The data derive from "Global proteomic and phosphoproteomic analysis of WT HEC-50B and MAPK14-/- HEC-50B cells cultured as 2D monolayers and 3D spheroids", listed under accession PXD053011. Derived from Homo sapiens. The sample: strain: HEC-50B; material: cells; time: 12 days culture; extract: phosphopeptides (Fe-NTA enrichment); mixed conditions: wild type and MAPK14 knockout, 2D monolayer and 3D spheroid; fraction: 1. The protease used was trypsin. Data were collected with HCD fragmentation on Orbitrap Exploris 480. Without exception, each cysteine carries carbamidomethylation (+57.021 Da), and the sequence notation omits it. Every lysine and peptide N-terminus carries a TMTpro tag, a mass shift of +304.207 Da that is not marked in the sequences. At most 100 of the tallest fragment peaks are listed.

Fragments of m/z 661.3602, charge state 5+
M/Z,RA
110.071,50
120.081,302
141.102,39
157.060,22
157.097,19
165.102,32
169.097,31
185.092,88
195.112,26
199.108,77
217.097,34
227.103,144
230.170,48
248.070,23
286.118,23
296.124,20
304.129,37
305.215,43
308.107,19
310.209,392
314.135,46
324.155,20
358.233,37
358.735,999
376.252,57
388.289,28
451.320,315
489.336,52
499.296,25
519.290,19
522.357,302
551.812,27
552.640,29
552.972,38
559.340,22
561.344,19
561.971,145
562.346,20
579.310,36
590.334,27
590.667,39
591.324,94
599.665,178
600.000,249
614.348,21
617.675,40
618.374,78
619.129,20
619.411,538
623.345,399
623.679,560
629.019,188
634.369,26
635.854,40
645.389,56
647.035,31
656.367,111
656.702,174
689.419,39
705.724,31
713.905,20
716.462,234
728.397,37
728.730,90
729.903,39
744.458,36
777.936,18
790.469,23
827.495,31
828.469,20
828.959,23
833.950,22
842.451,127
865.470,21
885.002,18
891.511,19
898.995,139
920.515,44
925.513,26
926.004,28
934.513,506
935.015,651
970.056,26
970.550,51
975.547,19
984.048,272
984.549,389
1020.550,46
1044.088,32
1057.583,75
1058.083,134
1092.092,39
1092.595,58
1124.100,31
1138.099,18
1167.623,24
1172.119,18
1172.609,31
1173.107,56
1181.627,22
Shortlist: {"ALEATTEHIRQELAVFCSPEPPAK": "high"}
Mods: only the fixed ones
Calculated monoisotopic mass: 3301.7626 Da
Mass error: +0.6 ppm
Share of listed intensity explained: 82%
Bond coverage: 20 of 23
Organism: Homo sapiens
Observed mass: 3301.765 Da
Order not shown by the fragments: C17-E20
Peak identities:
immonium H: 110.071
immonium F: 120.081
int. PA-CO: 141.102
int. SP-CO: 157.097
int. PA: 169.097
int. SP: 185.092
int. PP: 195.112
int. PE-CO: 199.108
int. PE: 227.103
int. CS: 248.070
int. SPE-H2O: 296.124
tag ion: 305.215
int. FC: 308.107
y3²⁺: 310.209
int. SPE: 314.135
int. PEP: 324.155
y4²⁺: 358.735
b1: 376.252
y1: 451.320
b2: 489.336
y2: 522.357
b12³⁺: 561.971
b8²⁺: 579.310
b13³⁺: 599.665
b13³⁺ isotope: 600.000
b3: 618.374
y3: 619.411
b14³⁺: 623.345
b14³⁺ isotope: 623.679
b9²⁺: 635.854
b15³⁺: 656.367
b15³⁺ isotope: 656.702
b4: 689.419
b10²⁺: 713.905
y4: 716.462
b11²⁺: 777.936
b5: 790.469
y5-H2O: 827.495
b12²⁺: 842.451
b6: 891.511
b13²⁺: 898.995
b14-NH3²⁺: 926.004
b14²⁺: 934.513
b14²⁺ isotope: 935.015
b15²⁺: 984.048
b15²⁺ isotope: 984.549
b7: 1020.550
b16²⁺: 1057.583
b16²⁺ isotope: 1058.083
b18-H2O²⁺: 1172.119